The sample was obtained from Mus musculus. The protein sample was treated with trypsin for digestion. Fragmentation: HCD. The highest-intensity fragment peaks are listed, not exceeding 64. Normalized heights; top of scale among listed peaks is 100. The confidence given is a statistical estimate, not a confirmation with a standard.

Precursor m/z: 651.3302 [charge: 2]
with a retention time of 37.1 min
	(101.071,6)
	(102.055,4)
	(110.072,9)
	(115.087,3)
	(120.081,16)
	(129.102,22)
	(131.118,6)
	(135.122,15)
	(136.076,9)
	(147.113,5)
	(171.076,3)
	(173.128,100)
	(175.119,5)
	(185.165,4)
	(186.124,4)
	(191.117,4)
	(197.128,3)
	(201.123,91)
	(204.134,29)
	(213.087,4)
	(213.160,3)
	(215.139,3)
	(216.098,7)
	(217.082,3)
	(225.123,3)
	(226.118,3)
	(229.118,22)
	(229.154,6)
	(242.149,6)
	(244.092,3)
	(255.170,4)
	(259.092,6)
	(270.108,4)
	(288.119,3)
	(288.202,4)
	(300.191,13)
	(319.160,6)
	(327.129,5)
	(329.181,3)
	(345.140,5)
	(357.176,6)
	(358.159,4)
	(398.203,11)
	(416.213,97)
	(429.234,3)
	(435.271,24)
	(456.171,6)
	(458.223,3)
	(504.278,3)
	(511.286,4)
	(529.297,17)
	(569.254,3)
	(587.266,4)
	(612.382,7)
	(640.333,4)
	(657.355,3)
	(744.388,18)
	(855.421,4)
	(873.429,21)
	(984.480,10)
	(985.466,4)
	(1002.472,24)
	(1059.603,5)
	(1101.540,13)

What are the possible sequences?
SLVEESQLPDGK 99%

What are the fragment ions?
immonium Q at 101.071; immonium E at 102.055; y1-H2O at 129.102; y1 at 147.113; a2 at 173.128; internal LV-CO at 185.165; y2-H2O at 186.124; b2 at 201.123; y2 at 204.134; internal PD at 213.087; internal LV at 213.160; internal SQ at 216.098; internal ES at 217.082; internal VE at 229.118; internal QL at 242.149; internal EE at 259.092; internal PDG at 270.108; b3 at 300.191; y3 at 319.160; internal ESQ-H2O at 327.129; y6²⁺ at 329.181; internal ESQ at 345.140; internal VEE at 358.159; y4-H2O at 398.203; y4 at 416.213; b4 at 429.234; internal ESQL at 458.223; y5-H2O at 511.286; y5 at 529.297; y6-NH3 at 640.333; y6 at 657.355; y7 at 744.388; y8-H2O at 855.421; y8 at 873.429; y9 at 1002.472; y10 at 1101.540

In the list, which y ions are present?
y1, y2, y3, y4, y5, y6, y7, y8, y9 and y10.

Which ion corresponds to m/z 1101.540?
The signal at m/z 1101.540 is annotated y10: the last 10 residues (VEESQLPDGK), charge 1+.

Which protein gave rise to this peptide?
Titin (Ttn, A2ASS6), residues 1805 to 1816.